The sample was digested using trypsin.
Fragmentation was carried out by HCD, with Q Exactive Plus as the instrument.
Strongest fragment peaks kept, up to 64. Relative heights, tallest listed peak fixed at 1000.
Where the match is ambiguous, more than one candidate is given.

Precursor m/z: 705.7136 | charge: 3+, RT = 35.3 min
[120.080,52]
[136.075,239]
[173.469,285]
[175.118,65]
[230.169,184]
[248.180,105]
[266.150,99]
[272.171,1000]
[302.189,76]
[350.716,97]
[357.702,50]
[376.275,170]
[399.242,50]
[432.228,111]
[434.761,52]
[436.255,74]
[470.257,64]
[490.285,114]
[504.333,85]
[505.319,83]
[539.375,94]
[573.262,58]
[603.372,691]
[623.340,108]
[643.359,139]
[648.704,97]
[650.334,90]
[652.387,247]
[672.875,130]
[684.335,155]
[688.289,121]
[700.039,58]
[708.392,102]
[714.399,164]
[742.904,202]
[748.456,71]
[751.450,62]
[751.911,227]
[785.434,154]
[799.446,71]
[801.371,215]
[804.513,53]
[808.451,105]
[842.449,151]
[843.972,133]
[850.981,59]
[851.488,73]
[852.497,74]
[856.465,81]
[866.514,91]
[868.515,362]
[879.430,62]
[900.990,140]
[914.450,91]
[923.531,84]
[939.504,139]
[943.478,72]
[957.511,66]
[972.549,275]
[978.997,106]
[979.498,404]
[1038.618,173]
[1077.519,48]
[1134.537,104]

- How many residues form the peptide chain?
  Peptide length = 17 residues.

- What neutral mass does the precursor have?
  Result 2114.119 Da; calc: (m/z − 1.00728) × 3.

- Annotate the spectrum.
  m/z 175.118: y1
m/z 272.171: y2
m/z 573.262: y5
m/z 688.289: y6
m/z 801.371: y7
m/z 914.450: y8
m/z 1077.519: y9
m/z 1134.537: y10
m/z 490.285: b2
m/z 603.372: b3
m/z 868.515: b6
m/z 1038.618: b8
m/z 539.375: b3-CH4SO
m/z 804.513: b6-CH4SO
m/z 700.039: precursor-NH3^3+
m/z 266.150: internal PPA
m/z 436.255: internal PPAIG
m/z 136.075: immonium Y
m/z 230.169: intact tag

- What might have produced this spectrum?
  [TMT6plex]-M[Oxidation]LLPPAIGYILDDADPR, 99%

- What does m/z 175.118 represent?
  The annotation at m/z 175.118 is y1, which stands for the last residue (R), charge 1+.

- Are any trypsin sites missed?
  There are none.

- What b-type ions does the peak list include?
  b2, b3, b6 and b8.